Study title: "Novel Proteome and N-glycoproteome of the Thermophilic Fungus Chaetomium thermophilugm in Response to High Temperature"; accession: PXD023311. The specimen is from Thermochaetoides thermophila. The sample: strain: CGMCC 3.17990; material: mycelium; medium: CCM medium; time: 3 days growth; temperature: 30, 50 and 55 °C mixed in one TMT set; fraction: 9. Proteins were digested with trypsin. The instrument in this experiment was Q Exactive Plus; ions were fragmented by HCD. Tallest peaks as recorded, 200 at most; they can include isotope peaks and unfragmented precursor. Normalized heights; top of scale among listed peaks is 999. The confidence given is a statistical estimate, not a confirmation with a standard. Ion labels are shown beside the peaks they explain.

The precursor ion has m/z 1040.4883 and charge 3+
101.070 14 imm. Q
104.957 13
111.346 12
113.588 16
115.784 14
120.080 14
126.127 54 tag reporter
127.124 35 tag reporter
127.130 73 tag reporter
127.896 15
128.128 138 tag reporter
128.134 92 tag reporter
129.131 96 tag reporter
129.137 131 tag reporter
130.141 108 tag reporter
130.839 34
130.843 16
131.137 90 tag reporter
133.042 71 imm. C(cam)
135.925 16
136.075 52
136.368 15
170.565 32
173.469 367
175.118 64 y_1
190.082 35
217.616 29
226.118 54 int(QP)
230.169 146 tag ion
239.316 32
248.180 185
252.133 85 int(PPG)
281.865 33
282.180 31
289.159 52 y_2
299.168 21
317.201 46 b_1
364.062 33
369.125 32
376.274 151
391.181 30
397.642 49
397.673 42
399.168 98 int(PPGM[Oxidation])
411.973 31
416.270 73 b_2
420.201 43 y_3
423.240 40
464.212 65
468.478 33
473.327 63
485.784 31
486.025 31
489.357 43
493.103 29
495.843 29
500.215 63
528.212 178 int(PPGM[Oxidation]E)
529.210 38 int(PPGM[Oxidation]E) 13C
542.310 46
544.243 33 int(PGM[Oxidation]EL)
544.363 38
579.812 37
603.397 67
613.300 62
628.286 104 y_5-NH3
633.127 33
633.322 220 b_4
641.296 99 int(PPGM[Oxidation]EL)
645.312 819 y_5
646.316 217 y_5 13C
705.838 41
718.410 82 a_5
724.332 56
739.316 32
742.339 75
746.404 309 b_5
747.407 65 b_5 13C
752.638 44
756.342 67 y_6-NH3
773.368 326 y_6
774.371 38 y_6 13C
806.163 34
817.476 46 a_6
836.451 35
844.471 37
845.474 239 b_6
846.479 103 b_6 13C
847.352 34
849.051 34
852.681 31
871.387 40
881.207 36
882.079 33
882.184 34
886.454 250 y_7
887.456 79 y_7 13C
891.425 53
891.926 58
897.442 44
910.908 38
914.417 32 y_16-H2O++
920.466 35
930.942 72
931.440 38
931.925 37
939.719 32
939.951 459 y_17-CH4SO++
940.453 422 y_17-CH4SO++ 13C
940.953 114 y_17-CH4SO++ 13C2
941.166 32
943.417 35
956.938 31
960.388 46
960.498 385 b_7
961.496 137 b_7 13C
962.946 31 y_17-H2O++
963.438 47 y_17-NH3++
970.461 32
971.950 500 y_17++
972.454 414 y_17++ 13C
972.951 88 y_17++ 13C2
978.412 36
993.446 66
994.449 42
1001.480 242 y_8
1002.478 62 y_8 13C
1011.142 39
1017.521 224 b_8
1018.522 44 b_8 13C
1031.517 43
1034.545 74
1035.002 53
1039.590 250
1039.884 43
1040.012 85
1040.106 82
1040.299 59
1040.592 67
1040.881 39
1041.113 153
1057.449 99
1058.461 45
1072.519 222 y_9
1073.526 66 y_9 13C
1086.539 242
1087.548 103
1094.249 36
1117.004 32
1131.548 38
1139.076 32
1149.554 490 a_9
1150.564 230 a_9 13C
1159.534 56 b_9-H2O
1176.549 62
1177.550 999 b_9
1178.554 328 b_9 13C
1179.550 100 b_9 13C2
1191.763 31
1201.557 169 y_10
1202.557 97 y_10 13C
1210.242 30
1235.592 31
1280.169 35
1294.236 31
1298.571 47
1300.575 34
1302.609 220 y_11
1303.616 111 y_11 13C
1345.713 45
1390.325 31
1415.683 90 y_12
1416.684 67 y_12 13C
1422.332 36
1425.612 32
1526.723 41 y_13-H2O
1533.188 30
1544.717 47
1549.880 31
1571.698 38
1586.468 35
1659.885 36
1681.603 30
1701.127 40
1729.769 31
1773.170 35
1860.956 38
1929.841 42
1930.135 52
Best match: [TMT6plex]-SVGC[Carbamidomethyl]IVDGC[Carbamidomethyl]PPGM[Oxidation]ELTEADIQPQMNR
Match confidence: near certain, 98%
Elemental formula: C125[13C]4H212N35[15N]O45S4 | Calculated mass: 3118.4395 Da | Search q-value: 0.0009 | Protein's organism: Chaetomium thermophilum | Measured neutral mass: 3118.443 Da | Residues the ladder does not order: G3-C4, P10-E14, P22-Q23